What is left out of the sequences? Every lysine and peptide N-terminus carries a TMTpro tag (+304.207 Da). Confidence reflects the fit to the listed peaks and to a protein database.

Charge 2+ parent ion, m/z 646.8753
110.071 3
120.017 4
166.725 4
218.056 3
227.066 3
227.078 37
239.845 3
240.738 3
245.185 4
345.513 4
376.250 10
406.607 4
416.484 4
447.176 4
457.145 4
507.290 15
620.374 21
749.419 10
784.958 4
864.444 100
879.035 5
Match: AMLEDIAIL, almost certain, 99%
Formula: C52[13C]7H102N10[15N]2O17S; Matched intensity: 65%; Precursor neutral mass: 1291.736 Da; Cleavage: one end was not made by the enzyme; Order not fixed by the main ion series: I6-A7
Annotated peaks: y2 at 245.185, b1 at 376.250, b2 at 507.290, b3 at 620.374, b4 at 749.419, b5 at 864.444

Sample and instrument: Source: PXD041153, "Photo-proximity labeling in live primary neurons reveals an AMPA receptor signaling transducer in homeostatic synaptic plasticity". Recorded for this sample: organism: Rattus norvegicus; material: primary neurons. Protease: trypsin. Acquisition was done on Orbitrap Exploris 480. Fragment m/z values are singly charged equivalents where a charge could be assigned, and as recorded otherwise.